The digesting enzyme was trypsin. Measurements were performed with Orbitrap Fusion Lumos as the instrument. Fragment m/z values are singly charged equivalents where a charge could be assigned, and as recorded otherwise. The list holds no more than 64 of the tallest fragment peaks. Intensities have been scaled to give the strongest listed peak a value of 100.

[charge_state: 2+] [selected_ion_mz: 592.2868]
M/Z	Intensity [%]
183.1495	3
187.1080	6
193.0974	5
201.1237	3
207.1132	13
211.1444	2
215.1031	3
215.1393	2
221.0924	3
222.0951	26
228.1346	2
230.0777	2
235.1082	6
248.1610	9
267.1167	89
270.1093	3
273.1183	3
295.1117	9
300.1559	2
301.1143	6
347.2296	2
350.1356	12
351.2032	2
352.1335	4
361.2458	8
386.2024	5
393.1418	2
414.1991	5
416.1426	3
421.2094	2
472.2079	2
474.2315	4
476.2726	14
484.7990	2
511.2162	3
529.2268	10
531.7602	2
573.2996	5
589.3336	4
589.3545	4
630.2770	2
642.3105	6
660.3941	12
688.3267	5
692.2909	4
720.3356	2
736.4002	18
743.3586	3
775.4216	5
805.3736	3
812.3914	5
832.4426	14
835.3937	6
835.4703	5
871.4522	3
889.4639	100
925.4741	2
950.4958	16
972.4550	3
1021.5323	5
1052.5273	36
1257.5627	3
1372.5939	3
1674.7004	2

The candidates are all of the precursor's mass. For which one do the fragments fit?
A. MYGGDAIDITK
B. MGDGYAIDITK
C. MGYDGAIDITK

(A)
Looking at matched b and y ions, we get 11 for A, 6 for B and 8 for C.

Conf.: near certain, 99%
Fragment ions: 193.0974 = internal YG-CO | 215.1393 = internal IT | 221.0924 = internal YG | 230.0777 = internal GGD | 248.1610 = y2+ | 267.1167 = a2+ | 295.1117 = b2+ | 300.1559 = internal DAI | 301.1143 = internal GGDA | 352.1335 = b3+ | 361.2458 = y3+ | 393.1418 = internal YGGD | 476.2726 = y4+ | 589.3545 = y5+ | 660.3941 = y6+ | 775.4216 = y7+ | 832.4426 = y8+ | 871.4522 = y9-H2O+ | 889.4639 = y9+ | 1052.5273 = y10+